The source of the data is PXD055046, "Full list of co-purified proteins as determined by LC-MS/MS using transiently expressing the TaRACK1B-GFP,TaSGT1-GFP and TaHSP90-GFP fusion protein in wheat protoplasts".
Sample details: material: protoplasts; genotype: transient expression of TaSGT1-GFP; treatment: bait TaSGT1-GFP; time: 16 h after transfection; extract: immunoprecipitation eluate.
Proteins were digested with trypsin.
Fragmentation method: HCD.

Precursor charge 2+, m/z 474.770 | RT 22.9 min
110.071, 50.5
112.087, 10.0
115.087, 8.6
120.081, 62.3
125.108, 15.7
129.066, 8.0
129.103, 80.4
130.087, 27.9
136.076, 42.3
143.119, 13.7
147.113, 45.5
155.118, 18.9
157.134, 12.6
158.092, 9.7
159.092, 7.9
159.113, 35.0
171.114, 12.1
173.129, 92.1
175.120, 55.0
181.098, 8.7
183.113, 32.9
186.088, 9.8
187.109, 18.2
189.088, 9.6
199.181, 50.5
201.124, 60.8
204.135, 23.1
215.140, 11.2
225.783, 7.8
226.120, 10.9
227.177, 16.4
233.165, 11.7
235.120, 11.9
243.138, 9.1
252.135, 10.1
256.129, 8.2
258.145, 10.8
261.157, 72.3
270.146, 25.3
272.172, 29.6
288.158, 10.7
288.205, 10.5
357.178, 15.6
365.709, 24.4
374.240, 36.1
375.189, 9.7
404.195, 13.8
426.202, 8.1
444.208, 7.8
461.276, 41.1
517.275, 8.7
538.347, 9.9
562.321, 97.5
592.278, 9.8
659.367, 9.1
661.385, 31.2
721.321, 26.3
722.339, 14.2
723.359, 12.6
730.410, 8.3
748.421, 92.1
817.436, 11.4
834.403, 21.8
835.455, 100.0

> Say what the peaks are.
y1+ 147.113
y2+ 204.135
y3+ 261.157
y4+ 374.240
y5+ 461.276
y6+ 562.321
y7+ 661.385
y8+ 748.421
y9+ 835.455
b2+ 201.124
b3+ 288.158
y1-H2O+ 129.103
y1-NH3+ 130.087
y2-NH3+ 187.109
y8-H2O+ 730.410
y8-H2O++ 365.709
y9-H2O+ 817.436
b2-H2O+ 183.113
b3-H2O+ 270.146
a2+ 173.129
internal-LG-CO 143.119
internal-LG 171.114
internal-TS 189.088
internal-SLG 258.145
internal-SSVT 375.189

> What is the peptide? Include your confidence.
* LSSVTSLGGK, 99%